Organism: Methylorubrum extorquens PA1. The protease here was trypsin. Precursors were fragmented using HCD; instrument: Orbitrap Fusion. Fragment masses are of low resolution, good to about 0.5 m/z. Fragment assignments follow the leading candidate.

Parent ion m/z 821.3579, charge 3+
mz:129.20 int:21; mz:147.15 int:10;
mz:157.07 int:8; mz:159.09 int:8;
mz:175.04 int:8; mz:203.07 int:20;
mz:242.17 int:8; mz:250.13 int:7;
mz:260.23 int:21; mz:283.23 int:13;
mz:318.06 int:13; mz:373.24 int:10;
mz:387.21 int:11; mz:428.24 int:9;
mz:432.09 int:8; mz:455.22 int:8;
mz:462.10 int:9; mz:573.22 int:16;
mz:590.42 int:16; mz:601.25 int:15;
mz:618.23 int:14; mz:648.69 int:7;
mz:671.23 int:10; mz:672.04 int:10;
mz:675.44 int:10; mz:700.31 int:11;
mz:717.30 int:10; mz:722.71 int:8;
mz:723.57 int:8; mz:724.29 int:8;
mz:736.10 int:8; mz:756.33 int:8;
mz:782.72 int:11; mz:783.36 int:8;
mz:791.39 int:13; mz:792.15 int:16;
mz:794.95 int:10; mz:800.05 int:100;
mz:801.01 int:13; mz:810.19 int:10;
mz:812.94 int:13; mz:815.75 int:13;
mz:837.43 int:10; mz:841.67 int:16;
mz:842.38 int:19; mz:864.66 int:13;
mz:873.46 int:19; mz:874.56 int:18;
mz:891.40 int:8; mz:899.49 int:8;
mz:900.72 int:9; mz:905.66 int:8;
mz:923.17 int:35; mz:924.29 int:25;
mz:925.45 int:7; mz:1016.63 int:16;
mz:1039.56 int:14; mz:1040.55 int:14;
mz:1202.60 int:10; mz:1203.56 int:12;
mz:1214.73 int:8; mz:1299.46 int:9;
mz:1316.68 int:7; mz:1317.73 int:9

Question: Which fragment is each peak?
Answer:
800.05: y14++
923.17: y16++
260.23: y2+
129.20: y1-H2O+
203.07: b2+
873.46: y15++
601.25: b5-NH3+
1039.56: y9+
618.23: b5+
318.06: b3+
815.75: precursor-H2O+++
700.31: b6-NH3+
1202.60: y10+
837.43: y7+
717.30: b6+
147.15: y1+
722.71: y12++
432.09: b4+
242.17: y2-H2O+
159.09: imm. W
175.04: a2+
1316.68: y11+

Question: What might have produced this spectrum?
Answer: SDDNWVM(+15.99)PGKNYDSNNFSDLK
Estimated confidence: 99%

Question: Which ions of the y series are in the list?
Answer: y1, y2, y7, y9, y10, y11, y12, y14, y15 and y16.